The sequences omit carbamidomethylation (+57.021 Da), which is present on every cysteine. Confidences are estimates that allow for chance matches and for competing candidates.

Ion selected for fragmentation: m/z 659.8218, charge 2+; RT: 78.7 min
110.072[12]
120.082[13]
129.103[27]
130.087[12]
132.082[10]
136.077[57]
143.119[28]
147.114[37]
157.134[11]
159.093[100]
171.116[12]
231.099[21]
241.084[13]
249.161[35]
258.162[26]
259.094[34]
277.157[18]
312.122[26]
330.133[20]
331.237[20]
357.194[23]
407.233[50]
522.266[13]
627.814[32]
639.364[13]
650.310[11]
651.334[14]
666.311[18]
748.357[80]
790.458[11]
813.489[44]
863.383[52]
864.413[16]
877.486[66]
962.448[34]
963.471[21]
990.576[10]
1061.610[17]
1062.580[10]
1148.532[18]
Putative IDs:
#1 VAWVDPEDPYK - 0.99
Mods: none; Molecular formula: C62H87N13O19; Error: +3.7 ppm; Explained intensity: 49%; Bond coverage: 6 of 10; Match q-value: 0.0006; Precursor neutral mass: 1317.629 Da; Specificity: one end was not made by the enzyme
Ions assigned: 159.093 [imm W], 748.357 [y6], 136.077 [imm Y], 863.383 [y7], 407.233 [y3], 147.114 [y1], 962.448 [y8], 143.119 [a2], 129.103 [y1-H2O], 357.194 [b3], 1148.532 [y9], 171.116 [b2], 130.087 [y1-NH3]

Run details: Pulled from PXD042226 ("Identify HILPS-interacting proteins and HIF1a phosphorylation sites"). Biological source: Homo sapiens. Sample conditions: material: RNA pull-down eluate; treatment: bait: biotinylated antisense HILPS RNA (control). Proteins were subjected to digestion with trypsin. The spectra come from Q Exactive, and fragmentation was by HCD.